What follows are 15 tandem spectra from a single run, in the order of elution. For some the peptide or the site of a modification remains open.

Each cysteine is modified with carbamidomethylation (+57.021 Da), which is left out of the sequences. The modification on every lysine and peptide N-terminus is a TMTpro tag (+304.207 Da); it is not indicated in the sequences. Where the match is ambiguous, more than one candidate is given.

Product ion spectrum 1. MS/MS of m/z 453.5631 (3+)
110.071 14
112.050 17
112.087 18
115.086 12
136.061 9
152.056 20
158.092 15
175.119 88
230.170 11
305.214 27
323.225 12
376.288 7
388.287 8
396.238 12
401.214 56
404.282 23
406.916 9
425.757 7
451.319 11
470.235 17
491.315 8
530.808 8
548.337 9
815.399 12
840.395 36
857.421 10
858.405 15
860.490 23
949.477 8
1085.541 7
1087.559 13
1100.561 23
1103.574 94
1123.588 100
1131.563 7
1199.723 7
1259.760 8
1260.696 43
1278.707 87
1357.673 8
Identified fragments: 175.119 = y_1 +R, 401.214 = y_3 +PE, 404.282 = b_1 +V, 491.315 = b_2 +S, 548.337 = b_3 +G, 396.238 = b_5(2+) +SR, 158.092 = y_1-17, 470.235 = y_4-98, 857.421 = y_8-98, 860.490 = b_6-98, 376.288 = a_1, 112.087 = R-17 immonium, 305.214 = whole tag
Putative IDs: {"VSGSRS(+79.97)PER": "99%"}
Neutral mass: 1357.667 Da; Cleavage: one end was not made by the enzyme

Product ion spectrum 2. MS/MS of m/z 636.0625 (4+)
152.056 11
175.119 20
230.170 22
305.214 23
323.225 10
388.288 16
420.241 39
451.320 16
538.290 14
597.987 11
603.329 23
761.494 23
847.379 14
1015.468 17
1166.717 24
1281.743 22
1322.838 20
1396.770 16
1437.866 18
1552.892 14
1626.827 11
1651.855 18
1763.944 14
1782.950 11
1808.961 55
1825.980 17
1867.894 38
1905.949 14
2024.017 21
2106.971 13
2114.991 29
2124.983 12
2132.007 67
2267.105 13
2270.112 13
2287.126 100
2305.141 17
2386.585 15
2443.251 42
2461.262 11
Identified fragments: 175.119 = y_1 +R, 761.494 = y_4 +PGK, 1322.838 = y_6 +EK, 1437.866 = y_7 +D, 1552.892 = y_8 +D, 1782.950 = y_10 +DD, 420.241 = b_1 +N(+0.98), 2024.017 = y_13-98, 305.214 = whole tag
Putative IDs: {"N(+0.98)GS(+79.97)DDDDDEKPGKR": "80%"}
Neutral mass: 2540.221 Da

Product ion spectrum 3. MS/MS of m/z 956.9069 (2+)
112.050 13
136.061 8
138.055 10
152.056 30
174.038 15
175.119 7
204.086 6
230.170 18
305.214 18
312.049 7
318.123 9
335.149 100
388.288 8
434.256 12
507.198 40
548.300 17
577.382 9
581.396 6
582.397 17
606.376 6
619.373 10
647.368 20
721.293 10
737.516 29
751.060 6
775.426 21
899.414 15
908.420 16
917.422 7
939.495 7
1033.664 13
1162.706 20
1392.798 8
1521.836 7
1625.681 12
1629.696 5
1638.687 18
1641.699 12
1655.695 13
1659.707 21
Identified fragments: 175.119 = y_1 +R, 335.149 = y_2 +C, 507.198 = y_4 +GD, 721.293 = y_6 +VN(+0.98), 434.256 = b_1 +E, 548.300 = b_2 +N, 647.368 = b_3 +V, 775.426 = b_4 +Q, 318.123 = y_2-17, 619.373 = a_3, 305.214 = whole tag
Putative IDs: {"ENVQYS(+79.97)SVN(+0.98)GDCR": "70%"}
Neutral mass: 1911.799 Da

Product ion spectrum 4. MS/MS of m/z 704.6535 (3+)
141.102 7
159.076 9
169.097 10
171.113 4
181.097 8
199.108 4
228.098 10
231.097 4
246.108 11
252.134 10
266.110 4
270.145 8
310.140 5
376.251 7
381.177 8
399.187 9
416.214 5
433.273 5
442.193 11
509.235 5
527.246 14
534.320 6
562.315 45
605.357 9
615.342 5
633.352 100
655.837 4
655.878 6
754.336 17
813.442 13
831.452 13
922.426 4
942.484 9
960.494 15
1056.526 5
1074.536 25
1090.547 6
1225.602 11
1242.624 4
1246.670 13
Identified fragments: 376.251 = b_1 +A, 433.273 = b_2 +G, 562.315 = b_3 +E, 633.352 = b_4 +A, 831.452 = b_6 +PT, 960.494 = b_7 +E, 1074.536 = b_8 +N, 1242.624 = b_10 +PA, 159.076 = y_2-98, 246.108 = y_3-98, 615.342 = b_4-18, 813.442 = b_6-18, 942.484 = b_7-18, 1056.526 = b_8-18, 1225.602 = b_10-17, 534.320 = a_3, 605.357 = a_4, 141.102 = int. AP-28, 169.097 = int. AP, 171.113 = int. PT-28, 181.097 = int. PT-18, 199.108 = int. PT, 231.097 = int. TE, 252.134 = int. APT-18, 270.145 = int. APT, 399.187 = int. EAPT, 442.193 = int. PTEN, 527.246 = int. PATEQ
Putative IDs: {"AGEAPTENPAPATEQSS(+79.97)A": "50%", "AGEAPTENPAPATEQS(+79.97)SA": "35%", "AGEAPTENPAPAT(+79.97)EQSSA": "10%"}
Localization is not certain.
Neutral mass: 2110.939 Da

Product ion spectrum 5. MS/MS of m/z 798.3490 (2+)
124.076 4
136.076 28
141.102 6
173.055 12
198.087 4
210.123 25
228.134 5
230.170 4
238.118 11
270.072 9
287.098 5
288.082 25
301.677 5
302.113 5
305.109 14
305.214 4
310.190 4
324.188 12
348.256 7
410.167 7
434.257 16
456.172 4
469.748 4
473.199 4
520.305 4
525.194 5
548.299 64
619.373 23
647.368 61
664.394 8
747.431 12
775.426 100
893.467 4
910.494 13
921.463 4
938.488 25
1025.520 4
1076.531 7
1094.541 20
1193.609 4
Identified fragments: 305.109 = y_3 +NGD, 434.257 = b_1 +E, 548.299 = b_2 +N, 647.368 = b_3 +V, 775.426 = b_4 +Q, 938.488 = b_5 +Y, 1025.520 = b_6 +S, 173.055 = y_2-18, 287.098 = y_3-18, 288.082 = y_3-17, 473.199 = y_5-98, 921.463 = b_5-17, 1094.541 = b_7-98, 1193.609 = b_8-98, 520.305 = a_2, 619.373 = a_3, 747.431 = a_4, 910.494 = a_5, 228.134 = int. VQ, 136.076 = Y immonium, 305.214 = whole tag
Putative IDs: {"ENVQYSS(+79.97)VNGD": "98%"}
Neutral mass: 1594.683 Da; Cleavage: one end was not made by the enzyme

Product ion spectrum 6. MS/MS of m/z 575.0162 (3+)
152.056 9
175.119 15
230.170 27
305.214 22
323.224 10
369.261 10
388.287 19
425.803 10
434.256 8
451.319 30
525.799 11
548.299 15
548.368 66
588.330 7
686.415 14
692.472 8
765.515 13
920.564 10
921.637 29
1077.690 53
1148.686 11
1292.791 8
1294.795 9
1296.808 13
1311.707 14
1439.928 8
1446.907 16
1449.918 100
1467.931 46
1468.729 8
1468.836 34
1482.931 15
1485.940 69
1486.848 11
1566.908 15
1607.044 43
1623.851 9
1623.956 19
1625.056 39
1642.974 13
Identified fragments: 451.319 = y_1 +K, 548.368 = y_2 +P, 369.261 = b_1(2+) +K, 425.803 = b_2(2+) +L, 921.637 = b_3 +A, 1077.690 = b_5-98, 305.214 = whole tag
Putative IDs: {"KLASS(+79.97)PK": "80%", "KLAS(+79.97)SPK": "20%"}
Localization is not certain.
Neutral mass: 1722.027 Da

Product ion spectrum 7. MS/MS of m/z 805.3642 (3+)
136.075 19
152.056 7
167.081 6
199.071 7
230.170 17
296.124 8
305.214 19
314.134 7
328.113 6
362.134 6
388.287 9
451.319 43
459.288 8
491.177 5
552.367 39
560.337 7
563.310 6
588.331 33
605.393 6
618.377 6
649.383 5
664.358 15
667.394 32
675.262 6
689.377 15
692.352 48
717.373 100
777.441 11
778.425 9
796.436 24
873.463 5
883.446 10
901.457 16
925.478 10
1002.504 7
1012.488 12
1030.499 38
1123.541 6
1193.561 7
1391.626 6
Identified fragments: 451.319 = y_1 +K, 552.367 = y_2 +T, 667.394 = y_3 +D, 796.436 = y_4 +E, 925.478 = y_5 +E, 459.288 = b_2 +PG, 588.331 = b_3 +E, 717.373 = b_4 +E, 901.457 = b_6 +PS, 1030.499 = b_7 +E, 1193.561 = b_8 +Y, 649.383 = y_3-18, 778.425 = y_4-18, 1123.541 = y_7-98, 883.446 = b_6-18, 1012.488 = b_7-18, 1391.626 = b_10-98, 560.337 = a_3, 689.377 = a_4, 873.463 = a_6, 1002.504 = a_7, 296.124 = int. EPS-18, 314.134 = int. EPS, 136.075 = Y immonium, 305.214 = whole tag
Putative IDs: {"PGEEPSEYT(+79.97)DEEDTK": "99%"}
Neutral mass: 2413.071 Da

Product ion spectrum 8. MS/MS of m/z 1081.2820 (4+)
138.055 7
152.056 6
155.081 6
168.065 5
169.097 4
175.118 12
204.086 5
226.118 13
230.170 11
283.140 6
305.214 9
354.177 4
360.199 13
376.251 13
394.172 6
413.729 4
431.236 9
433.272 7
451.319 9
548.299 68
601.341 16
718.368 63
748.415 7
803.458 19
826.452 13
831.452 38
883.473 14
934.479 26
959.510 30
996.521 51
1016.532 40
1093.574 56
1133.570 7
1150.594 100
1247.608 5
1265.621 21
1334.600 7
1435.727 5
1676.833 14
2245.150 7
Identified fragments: 175.118 = y_1 +R, 360.199 = y_3 +GQ, 431.236 = y_4 +A, 601.341 = y_6 +GL, 826.452 = y_8 +PQ, 413.729 = y_8(2+), 883.473 = y_9 +G, 996.521 = y_10 +P(+15.99), 1093.574 = y_11 +P, 1150.594 = y_12 +G, 1265.621 = y_13 +D, 1435.727 = y_15 +GL, 1676.833 = y_18 +GPS, 376.251 = b_1 +A, 433.272 = b_2 +G, 548.299 = b_3 +D, 718.368 = b_5 +P(+15.99)G, 831.452 = b_6 +L, 959.510 = b_7 +Q, 1016.532 = b_8 +G, 1133.570 = y_12-17, 1247.608 = y_13-18, 803.458 = a_6, 155.081 = int. GP, 226.118 = int. PQ, 283.140 = int. GPQ, 748.415 = int. EKGE, 305.214 = whole tag
Putative IDs: {"AGDP(+15.99)GLQGP(+15.99)AGAP(+15.99)GEKGEP(+15.99)GDDGPSGLDGPP(+15.99)GPQGLAGQR": "35%", "AGDP(+15.99)GLQGPAGAP(+15.99)GEKGEP(+15.99)GDDGP(+15.99)SGLDGPP(+15.99)GPQGLAGQR": "5%"}
Localization is not certain.
Neutral mass: 4321.099 Da

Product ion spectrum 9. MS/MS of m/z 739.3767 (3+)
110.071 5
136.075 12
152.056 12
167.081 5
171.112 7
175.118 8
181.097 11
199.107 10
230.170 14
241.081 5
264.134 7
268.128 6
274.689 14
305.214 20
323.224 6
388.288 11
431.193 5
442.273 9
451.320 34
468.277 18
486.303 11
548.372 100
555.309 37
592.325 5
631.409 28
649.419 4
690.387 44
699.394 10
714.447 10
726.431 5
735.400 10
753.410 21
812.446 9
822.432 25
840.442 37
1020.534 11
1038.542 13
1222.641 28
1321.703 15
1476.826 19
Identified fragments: 451.320 = y_1 +K, 548.372 = y_2 +P, 274.689 = y_2(2+), 649.419 = y_3 +T, 468.277 = b_1 +Y, 555.309 = b_2 +S, 753.410 = b_4 +PT, 840.442 = b_5 +S, 1038.542 = b_7 +PT, 631.409 = y_3-18, 735.400 = b_4-18, 822.432 = b_5-18, 1020.534 = b_7-18, 812.446 = a_5, 171.112 = int. PT-28, 181.097 = int. PT-18, 199.107 = int. PT, 136.075 = Y immonium, 305.214 = whole tag
Putative IDs: {"YSPTSPTYS(+79.97)PTTPK via the M+1 peak": "65%", "YSPTSPTYSPT(+79.97)TPK via the M+1 peak": "15%", "YSPTSPTYSPTT(+79.97)PK via the M+1 peak": "15%"}
Localization is not certain.
Neutral mass: 2215.108 Da (M+1 peak)

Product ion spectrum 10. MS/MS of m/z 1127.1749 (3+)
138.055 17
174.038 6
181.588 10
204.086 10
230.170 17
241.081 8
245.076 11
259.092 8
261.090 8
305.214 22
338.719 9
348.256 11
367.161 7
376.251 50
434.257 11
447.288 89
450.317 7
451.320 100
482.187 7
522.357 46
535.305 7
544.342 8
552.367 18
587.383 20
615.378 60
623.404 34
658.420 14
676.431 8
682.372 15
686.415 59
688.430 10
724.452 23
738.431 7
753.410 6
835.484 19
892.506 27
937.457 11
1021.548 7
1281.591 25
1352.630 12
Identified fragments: 451.320 = y_1 +K, 552.367 = y_2 +T, 738.431 = y_4 +GE, 835.484 = y_5 +P, 892.506 = y_6 +G, 1021.548 = y_7 +E, 434.257 = b_1 +E, 535.305 = b_2 +T, 682.372 = b_3 +F, 753.410 = b_4 +A, 937.457 = b_6-98, 1281.591 = b_9-98, 1352.630 = b_10-98, 305.214 = whole tag
Putative IDs: {"ETFAS(+79.97)DTNEALAS(+79.97)LDEAQEGPGETK via the M+1 peak": "80%", "ETFASDT(+79.97)NEALAS(+79.97)LDEAQEGPGETK via the M+1 peak": "15%"}
Localization is not certain.
Neutral mass: 3378.503 Da (M+1 peak)

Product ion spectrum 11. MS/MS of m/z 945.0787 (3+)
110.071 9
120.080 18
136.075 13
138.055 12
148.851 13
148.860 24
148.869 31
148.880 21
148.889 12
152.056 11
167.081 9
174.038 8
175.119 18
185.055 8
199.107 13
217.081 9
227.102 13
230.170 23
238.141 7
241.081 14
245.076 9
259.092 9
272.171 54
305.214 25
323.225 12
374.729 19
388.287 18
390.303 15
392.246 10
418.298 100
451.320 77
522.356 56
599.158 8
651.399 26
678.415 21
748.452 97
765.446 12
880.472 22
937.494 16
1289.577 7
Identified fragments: 451.320 = y_1 +K, 522.356 = y_2 +A, 651.399 = y_3 +E, 748.452 = y_4 +P, 374.729 = y_4(2+), 418.298 = b_1 +L, 678.415 = b_3 +PY, 765.446 = b_4 +S, 880.472 = b_5 +D, 937.494 = b_6 +G, 390.303 = a_1, 199.107 = int. PE-28, 227.102 = int. PE, 120.080 = F immonium, 136.075 = Y immonium, 305.214 = whole tag
Putative IDs: {"LPYSDGYS(+79.97)DAS(+79.97)DDSFPEAK via the M+1 peak": "30%", "LPYSDGYS(+79.97)DASDDS(+79.97)FPEAK via the M+1 peak": "20%", "LPYSDGY(+79.97)S(+79.97)DASDDSFPEAK via the M+1 peak": "15%", "LPYSDGY(+79.97)SDAS(+79.97)DDSFPEAK via the M+1 peak": "10%"}
Localization is not certain.
Neutral mass: 2832.214 Da (M+1 peak)

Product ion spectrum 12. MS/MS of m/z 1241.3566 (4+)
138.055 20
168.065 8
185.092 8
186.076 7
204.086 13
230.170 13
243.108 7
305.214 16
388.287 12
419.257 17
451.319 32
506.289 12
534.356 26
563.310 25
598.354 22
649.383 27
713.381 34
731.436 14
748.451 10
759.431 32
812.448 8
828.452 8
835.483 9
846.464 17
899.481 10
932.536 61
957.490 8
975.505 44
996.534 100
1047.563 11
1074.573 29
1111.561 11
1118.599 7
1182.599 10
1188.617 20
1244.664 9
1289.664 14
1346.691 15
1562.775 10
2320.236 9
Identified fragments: 451.319 = y_1 +K, 598.354 = y_2 +M(+15.99), 713.381 = y_3 +D, 812.448 = y_4 +V, 899.481 = y_5 +S, 996.534 = y_6 +P, 1111.561 = y_7 +D, 1182.599 = y_8 +A, 419.257 = b_1 +N, 506.289 = b_2 +S, 563.310 = b_3 +G, 759.431 = b_5 +PV, 846.464 = b_6 +S, 975.505 = b_7 +E, 1074.573 = b_8 +V, 1188.617 = b_9 +N, 1289.664 = b_10 +T, 1346.691 = b_11 +G, 534.356 = y_2-64, 649.383 = y_3-64, 748.451 = y_4-64, 835.483 = y_5-64, 932.536 = y_6-64, 1047.563 = y_7-64, 1118.599 = y_8-64, 828.452 = b_6-18, 957.490 = b_7-18, 1562.775 = b_13-98, 2320.236 = b_17-98, 731.436 = a_5, 185.092 = int. PS, 243.108 = int. NQ, 305.214 = whole tag
Putative IDs: {"NSGPVSEVNTGFS(+79.97)PEVKEELN(+0.98)GSFLNQTEADPSVDM(+15.99)K": "70%", "NSGPVSEVNTGFS(+79.97)PEVKEELNGSFLN(+0.98)QTEADPSVDM(+15.99)K": "15%"}
Neutral mass: 4961.397 Da

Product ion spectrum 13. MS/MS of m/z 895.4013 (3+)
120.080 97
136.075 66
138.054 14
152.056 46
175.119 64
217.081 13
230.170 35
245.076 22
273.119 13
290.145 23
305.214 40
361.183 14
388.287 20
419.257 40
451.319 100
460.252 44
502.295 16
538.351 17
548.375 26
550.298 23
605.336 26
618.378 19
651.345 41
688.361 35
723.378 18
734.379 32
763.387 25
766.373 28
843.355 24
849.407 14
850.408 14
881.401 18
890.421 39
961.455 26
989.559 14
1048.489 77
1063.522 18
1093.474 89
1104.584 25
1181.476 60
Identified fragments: 175.119 = y_1 +R, 290.145 = y_2 +D, 361.183 = y_3 +A, 460.252 = y_4 +V, 688.361 = y_6 +LD, 890.421 = y_8 +SD, 961.455 = y_9 +A, 1048.489 = y_10 +S, 273.119 = y_2-17, 502.295 = b_2-18, 763.387 = b_5-98, 843.355 = b_5-18, 989.559 = b_7-98, 1104.584 = b_8-98, 305.214 = whole tag
Putative IDs: {"SQS(+79.97)SSLLDMGNMSASDLDVADR via the M+1 peak": "35%", "S(+79.97)QSSSLLDMGNMSASDLDVADR via the M+1 peak": "25%", "SQSSS(+79.97)LLDMGNMSASDLDVADR via the M+1 peak": "20%", "SQSS(+79.97)SLLDMGNMSASDLDVADR via the M+1 peak": "15%"}
Localization is not certain.
Neutral mass: 2683.182 Da (M+1 peak)

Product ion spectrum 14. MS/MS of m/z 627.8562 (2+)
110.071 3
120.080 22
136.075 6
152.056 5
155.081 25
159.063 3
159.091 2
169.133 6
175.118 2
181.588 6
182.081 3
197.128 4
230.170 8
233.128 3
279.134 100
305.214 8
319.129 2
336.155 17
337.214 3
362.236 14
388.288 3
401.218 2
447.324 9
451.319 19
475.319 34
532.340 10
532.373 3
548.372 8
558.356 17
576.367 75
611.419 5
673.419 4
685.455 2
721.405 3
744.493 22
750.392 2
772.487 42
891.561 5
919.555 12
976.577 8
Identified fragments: 182.081 = y_1 +Y, 279.134 = y_2 +P, 336.155 = y_3 +G, 362.236 = b_1 +G, 475.319 = b_2 +L, 576.367 = b_3 +T, 673.419 = b_4 +P, 772.487 = b_5 +V, 919.555 = b_6 +F, 976.577 = b_7 +G, 558.356 = b_3-18, 447.324 = a_2, 548.372 = a_3, 744.493 = a_5, 891.561 = a_6, 155.081 = int. GP, 169.133 = int. PV-28, 197.128 = int. PV, 401.218 = int. PVFG, 120.080 = F immonium, 136.075 = Y immonium, 305.214 = whole tag
Putative IDs: {"GLTPVFGPY": "99%"}
Neutral mass: 1253.698 Da; Cleavage: one end was not made by the enzyme

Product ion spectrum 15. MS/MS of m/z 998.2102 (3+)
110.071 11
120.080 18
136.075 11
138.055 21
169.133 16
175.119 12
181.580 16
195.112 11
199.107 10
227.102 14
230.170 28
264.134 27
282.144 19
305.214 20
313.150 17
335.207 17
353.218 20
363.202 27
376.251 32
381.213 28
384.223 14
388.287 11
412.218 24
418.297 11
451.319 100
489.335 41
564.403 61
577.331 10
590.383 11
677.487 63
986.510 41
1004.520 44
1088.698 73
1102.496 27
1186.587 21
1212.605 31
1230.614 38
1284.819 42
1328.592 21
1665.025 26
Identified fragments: 451.319 = y_1 +K, 564.403 = y_2 +I, 677.487 = y_3 +L, 1088.698 = y_7, 1284.819 = y_9 +PV, 1665.025 = y_13, 376.251 = b_1 +A, 489.335 = b_2 +L, 590.383 = b_3 +T, 1102.496 = b_7, 1328.592 = b_9 +PE, 1004.520 = b_7-98, 1230.614 = b_9-98, 195.112 = int. PP, 199.107 = int. PT, 227.102 = int. PE, 264.134 = int. PPS-18, 282.144 = int. PPS, 313.150 = int. PTN, 381.213 = int. PPSV, 412.218 = int. VPTN, 577.331 = int. PPSVPV, 305.214 = whole tag
Putative IDs: {"ALTS(+79.97)TEDPEPPSVPVPTNVLIK": "60%", "ALTST(+79.97)EDPEPPSVPVPTNVLIK": "30%"}
Localization is not certain.
Neutral mass: 2991.609 Da

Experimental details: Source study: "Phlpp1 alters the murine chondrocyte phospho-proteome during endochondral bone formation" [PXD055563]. Organism of origin: Mus musculus. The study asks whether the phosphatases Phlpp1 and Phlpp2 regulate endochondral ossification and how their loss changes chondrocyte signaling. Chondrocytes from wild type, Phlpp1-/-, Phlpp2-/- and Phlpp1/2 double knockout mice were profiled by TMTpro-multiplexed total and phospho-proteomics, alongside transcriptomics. Experimental condition: material: chondrocytes; extract: phosphopeptide enriched (Fe-NTA); fraction: 02. The peptides come from proteins digested with trypsin. MS instrument: Orbitrap Fusion Lumos.